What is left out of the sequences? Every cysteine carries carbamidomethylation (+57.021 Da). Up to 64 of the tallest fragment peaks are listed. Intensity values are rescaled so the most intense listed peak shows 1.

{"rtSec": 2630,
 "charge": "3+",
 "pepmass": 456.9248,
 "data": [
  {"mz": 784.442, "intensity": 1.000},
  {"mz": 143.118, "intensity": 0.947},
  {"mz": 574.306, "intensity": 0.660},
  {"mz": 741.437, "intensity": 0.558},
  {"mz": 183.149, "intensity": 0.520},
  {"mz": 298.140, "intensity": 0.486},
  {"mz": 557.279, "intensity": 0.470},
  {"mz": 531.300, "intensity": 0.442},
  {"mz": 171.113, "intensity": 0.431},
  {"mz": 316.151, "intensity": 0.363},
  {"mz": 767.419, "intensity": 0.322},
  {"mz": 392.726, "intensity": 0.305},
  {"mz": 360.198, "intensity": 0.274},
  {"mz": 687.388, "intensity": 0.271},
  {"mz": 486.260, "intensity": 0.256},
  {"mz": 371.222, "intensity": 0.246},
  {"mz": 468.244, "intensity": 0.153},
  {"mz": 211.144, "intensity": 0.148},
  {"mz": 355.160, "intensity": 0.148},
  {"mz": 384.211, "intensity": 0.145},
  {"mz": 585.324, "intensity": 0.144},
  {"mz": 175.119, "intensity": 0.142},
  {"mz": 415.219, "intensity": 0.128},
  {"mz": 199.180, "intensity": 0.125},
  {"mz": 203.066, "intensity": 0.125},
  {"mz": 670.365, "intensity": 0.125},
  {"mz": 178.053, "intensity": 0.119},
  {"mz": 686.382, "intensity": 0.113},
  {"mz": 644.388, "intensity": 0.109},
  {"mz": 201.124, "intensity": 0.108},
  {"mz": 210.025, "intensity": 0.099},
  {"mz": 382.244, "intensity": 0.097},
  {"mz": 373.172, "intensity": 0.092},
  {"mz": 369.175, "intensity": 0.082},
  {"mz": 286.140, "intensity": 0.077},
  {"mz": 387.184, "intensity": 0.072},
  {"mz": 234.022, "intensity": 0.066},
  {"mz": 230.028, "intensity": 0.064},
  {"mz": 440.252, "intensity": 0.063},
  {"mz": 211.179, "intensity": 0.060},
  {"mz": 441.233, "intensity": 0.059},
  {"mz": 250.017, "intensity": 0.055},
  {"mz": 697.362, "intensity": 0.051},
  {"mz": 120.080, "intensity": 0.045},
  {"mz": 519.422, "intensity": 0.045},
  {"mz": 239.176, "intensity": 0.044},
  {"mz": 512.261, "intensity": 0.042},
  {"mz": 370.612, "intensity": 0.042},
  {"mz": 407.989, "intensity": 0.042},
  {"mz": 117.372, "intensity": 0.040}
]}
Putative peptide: AVDSLVPIGR(cit)GQR - 0.90
Calculated mass: 1367.7521 Da | Mass error: +0.3 ppm | Cleavages seen: 9 of 12 | From protein: ATP synthase F(1) complex subunit alpha, mitochondrial (ATP5F1A, P25705) | Taxon: Homo sapiens | Precursor neutral mass: 1367.753 Da | Residues whose order the peaks leave open: A1-V2, G9-R10, G11-Q12
Identified fragments: 175.119 y1+; 360.198 y3+; 574.306 y5+; 687.388 y6+; 784.442 y7+; 392.726 y7++; 171.113 b2+; 286.140 b3+; 373.172 b4+; 486.260 b5+; 585.324 b6+; 557.279 y5-NH3+; 670.365 y6-NH3+; 767.419 y7-NH3+; 384.211 y7-NH3++; 355.160 b4-H2O+; 468.244 b5-H2O+; 143.118 a2+; 183.149 internal-PI-CO; 201.124 internal-SL; 203.066 internal-DS; 211.144 internal-PI; 298.140 internal-DSL-H2O; 316.151 internal-DSL; 415.219 internal-VDSL

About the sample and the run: Protease: trypsin. Acquired on Q Exactive with HCD.